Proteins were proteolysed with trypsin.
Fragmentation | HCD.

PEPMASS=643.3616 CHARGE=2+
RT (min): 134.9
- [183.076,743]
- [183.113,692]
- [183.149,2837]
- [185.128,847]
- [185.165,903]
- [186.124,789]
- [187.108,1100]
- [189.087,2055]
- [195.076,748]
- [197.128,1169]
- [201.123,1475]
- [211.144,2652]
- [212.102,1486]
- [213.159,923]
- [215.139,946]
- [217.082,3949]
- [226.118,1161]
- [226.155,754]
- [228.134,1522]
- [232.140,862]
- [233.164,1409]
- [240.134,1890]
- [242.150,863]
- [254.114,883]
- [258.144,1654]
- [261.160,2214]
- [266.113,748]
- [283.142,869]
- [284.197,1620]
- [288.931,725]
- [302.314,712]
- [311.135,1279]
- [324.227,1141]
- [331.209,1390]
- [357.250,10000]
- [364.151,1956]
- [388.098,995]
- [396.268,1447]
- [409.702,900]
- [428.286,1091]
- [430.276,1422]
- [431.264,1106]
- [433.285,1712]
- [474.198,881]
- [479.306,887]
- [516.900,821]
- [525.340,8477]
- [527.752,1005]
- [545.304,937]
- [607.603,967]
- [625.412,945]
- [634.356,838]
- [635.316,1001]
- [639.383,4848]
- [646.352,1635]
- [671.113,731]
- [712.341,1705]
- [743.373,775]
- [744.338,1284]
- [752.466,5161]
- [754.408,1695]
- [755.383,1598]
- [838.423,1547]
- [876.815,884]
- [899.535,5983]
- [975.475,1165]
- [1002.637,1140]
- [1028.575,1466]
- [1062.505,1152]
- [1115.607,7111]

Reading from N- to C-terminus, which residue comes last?
K (lysine).

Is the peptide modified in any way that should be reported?
No.

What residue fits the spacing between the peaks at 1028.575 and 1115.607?
They sit 87.032 apart, and that matches serine (S) (residue mass 87.032).

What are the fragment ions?
357.25  y3
428.29  y4
525.34  y5
639.38  y6
752.47  y7
899.54  y8
1028.58  y9
1115.61  y10
258.14  b3
240.13  b3-H2O
743.37  b7-H2O
634.36  precursor-H2O++
183.11  IS-H2O internal
183.15  PL-CO internal
189.09  SE-CO internal
201.12  IS internal
211.14  PL internal
212.10  NP internal
217.08  SE internal
228.13  LN internal
233.16  FL-CO internal
261.16  FL internal
283.14  NPA internal
364.15  SEF internal

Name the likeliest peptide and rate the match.
GISEFLNPAPLK, probability 99%
Apparently also in the isolation window: SKPSTM[+15.9949]SLVAHNLPNNPPRWPEVTDVVGR, charge 5, m/z 643.73; its peaks: y2 232.14, y3 331.21, y4 430.28, y5 545.30, y6 646.35